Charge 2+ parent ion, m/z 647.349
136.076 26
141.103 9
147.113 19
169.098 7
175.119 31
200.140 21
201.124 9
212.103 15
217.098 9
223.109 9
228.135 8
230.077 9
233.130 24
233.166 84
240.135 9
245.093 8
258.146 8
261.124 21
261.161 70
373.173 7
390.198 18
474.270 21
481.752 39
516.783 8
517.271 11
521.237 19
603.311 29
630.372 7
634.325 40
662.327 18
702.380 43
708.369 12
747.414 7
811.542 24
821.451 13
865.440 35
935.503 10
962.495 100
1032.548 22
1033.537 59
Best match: FLAPYVEGIER (confidence 0.99)
Calculated monoisotopic mass: 1292.6765 Da
Share of listed intensity explained: 65%
Cleavages seen: 7 of 10
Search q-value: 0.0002
Observed mass: 1292.683 Da
Residues the ladder does not order: F1-L2, G8-E10
Fragment matches: 136.076 is imm(Y) | 141.103 is internal AP-CO | 169.098 is internal AP | 175.119 is y1 | 233.130 is internal PY-CO | 233.166 is a2 | 261.124 is internal PY | 261.161 is b2 | 474.270 is y4 | 481.752 is y8++ | 517.271 is y9++ | 603.311 is y5 | 702.380 is y6 | 865.440 is y7 | 962.495 is y8 | 1033.537 is y9
Probably co-isolated: EKDFSPFDNNILMNEK, 3+, precursor 647.64. Ions: 147.113 is y1 | 258.146 is b2 | 373.173 is b3 | 390.198 is y3 | 521.237 is y4 | 634.325 is y5 | 747.414 is y6

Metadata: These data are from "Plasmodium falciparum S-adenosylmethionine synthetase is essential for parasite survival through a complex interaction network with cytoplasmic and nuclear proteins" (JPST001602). Experimental condition: organism: Plasmodium falciparum; strain: NF54; extract: streptavidin pull-down of biotinylated proteins; method: nanoLC-MS/MS Orbitrap Exploris 480 DDA positive mode. Peptides were generated by digestion with trypsin. Precursor fragmentation: HCD.